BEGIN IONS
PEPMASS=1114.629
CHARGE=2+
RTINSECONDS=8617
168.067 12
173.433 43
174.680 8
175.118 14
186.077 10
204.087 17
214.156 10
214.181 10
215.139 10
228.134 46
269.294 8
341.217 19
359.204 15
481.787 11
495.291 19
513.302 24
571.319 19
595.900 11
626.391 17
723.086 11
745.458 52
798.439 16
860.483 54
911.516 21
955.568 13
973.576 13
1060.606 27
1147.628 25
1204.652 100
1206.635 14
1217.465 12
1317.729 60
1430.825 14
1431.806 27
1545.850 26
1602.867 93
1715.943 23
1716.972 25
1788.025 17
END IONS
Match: VQITAIGDILGSSIN(deam)GLSSLIR (prob. 0.99)
Elemental formula: C97H170N26O33 | Explained intensity: 74% | Bond coverage: 14 of 21 | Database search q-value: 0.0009 | Observed mass: 2227.243 Da | Residues the ladder does not order: V1-Q2, T4-A5, G16-I21
Annotation:
| m/z | ion |
|---|---|
| 1204.652 | y12 |
| 1602.867 | y16 |
| 1317.729 | y13 |
| 860.483 | y8 |
| 745.458 | y7 |
| 228.134 | b2 |
| 1060.606 | y10 |
| 1545.850 | y15 |
| 1716.972 | y17 13C |
| 1147.628 | y11 |
| 513.302 | b5 |
| 1715.943 | y17 |
| 911.516 | b9 |
| 341.217 | b3 |
| 495.291 | b5-H2O |
| 626.391 | b6 |
| 798.439 | b8 |
| 1430.825 | y14 |
| 175.118 | y1 |
| 955.568 | y9-H2O |
| 973.576 | y9 |
| 215.139 | internal IT |

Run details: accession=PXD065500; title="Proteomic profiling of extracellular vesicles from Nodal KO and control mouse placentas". The sample material stems from Mus musculus. EVs from digested placenta isolated by size exclusion chromatography; proteins stacked in SDS-PAGE gel band, reduced, alkylated, trypsin digested; nanoLC EASY-Spray C18, 3 h gradient, Orbitrap Fusion, HCD. Proteins were digested with trypsin. Instrument = Orbitrap Fusion.